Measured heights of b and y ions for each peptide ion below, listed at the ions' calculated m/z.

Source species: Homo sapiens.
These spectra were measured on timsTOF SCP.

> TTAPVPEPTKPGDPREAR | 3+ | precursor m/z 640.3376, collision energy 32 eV
> [246.156]=42 y2
> [274.140]=25 b3
> [314.680]=100 y5++
> [371.193]=41 b4
> [375.199]=56 y3
> [449.230]=62 y8++
> [470.261]=45 b5
> [563.802]=50 y10++
> [612.328]=92 y11++
> [628.353]=45 y5
> [725.376]=82 y13++
> [774.910]=19 y14++
> [800.401]=29 y7
> [823.436]=55 y15++
> [837.428]=43 b16++
> [1025.549]=39 y9
> [1223.649]=37 y11

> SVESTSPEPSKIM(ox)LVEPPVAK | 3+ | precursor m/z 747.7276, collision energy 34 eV
> [316.150]=43 b3
> [403.182]=44 b4
> [414.271]=19 y4
> [500.281]=38 y9++
> [504.230]=55 b5
> [511.324]=92 y5
> [556.823]=46 y10++
> [591.262]=29 b6
> [620.870]=30 y11++
> [640.366]=40 y6
> [664.386]=49 y12++
> [688.315]=46 b7
> [695.332]=26 b13++
> [712.913]=57 y13++
> [777.434]=87 y14++
> [817.357]=9 b8
> [825.960]=60 y15++
> [852.519]=29 y8
> [869.476]=36 y16++
> [920.000]=54 y17++
> [963.516]=55 y18++
> [999.554]=26 y9
> [1028.038]=100 y19++
> [1240.733]=28 y11
> [1242.621]=29 b12

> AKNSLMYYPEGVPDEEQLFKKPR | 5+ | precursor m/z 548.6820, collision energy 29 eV
> [272.172]=42 y2
> [314.182]=36 b3
> [338.219]=49 y5++
> [394.761]=57 y6++
> [400.267]=48 y3
> [401.214]=29 b4
> [458.790]=59 y7++
> [486.236]=40 b8++
> [514.298]=32 b5
> [523.311]=45 y8++
> [528.362]=81 y4
> [587.833]=31 y9++
> [645.339]=52 b6
> [645.346]=54 y10++
> [675.430]=97 y5
> [693.872]=100 y11++
> [743.407]=36 y12++
> [771.917]=31 y13++
> [788.514]=46 y6
> [808.402]=36 b7
> [884.965]=18 y15++
> [916.573]=25 y7
> [971.466]=30 b8
> [1113.549]=15 y18++

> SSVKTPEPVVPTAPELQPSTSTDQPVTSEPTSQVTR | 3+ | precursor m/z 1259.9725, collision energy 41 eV
> [503.294]=56 y4
> [651.338]=58 y12++
> [729.378]=60 b7
> [788.426]=40 y7
> [880.975]=75 b17++
> [925.499]=48 b9
> [1009.487]=100 y19++
> [1024.567]=31 b10
> [1067.057]=60 b21++
> [1301.670]=51 y12

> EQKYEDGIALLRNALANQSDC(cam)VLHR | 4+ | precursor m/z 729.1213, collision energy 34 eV
> [258.108]=90 b2
> [312.178]=67 y2
> [342.684]=89 y5++
> [400.198]=98 y6++
> [425.262]=83 y3
> [443.714]=51 y7++
> [517.743]=22 b9++
> [524.330]=11 y4
> [549.267]=27 b4
> [600.283]=94 y10++
> [684.361]=30 y5
> [708.878]=12 b12++
> [799.388]=100 y6
> [801.418]=22 b14++
> [886.420]=64 y7
> [893.478]=65 b16++

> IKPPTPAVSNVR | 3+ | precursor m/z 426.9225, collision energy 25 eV
> [388.230]=9 y3
> [422.238]=52 y8++
> [475.262]=94 y4
> [519.291]=49 y10++
> [537.340]=43 b5
> [574.331]=50 y5
> [645.368]=100 y6
> [742.421]=34 y7

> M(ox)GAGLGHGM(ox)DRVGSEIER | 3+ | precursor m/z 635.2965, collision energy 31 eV
> [276.101]=44 b3
> [333.123]=46 b4
> [417.246]=48 y3
> [446.207]=38 b5
> [473.259]=80 y8++
> [530.773]=68 y9++
> [546.288]=58 y4
> [632.801]=63 y11++
> [633.320]=37 y5
> [636.285]=92 b13++
> [640.287]=16 b7
> [690.342]=75 y6
> [701.331]=43 y12++
> [729.841]=56 y13++
> [744.322]=100 b15++
> [786.383]=39 y14++
> [814.894]=19 y15++
> [850.413]=28 y16++
> [865.385]=39 b17++
> [878.923]=57 y17++

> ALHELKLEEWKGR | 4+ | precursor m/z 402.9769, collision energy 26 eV
> [232.140]=41 y2
> [322.187]=49 b3
> [360.235]=100 y3
> [402.704]=52 y6++
> [451.230]=41 b4
> [459.246]=48 y7++
> [532.293]=20 b9++
> [546.315]=14 y4
> [564.314]=14 b5
> [675.357]=31 y5
> [804.400]=40 y6
> [1045.579]=6 y8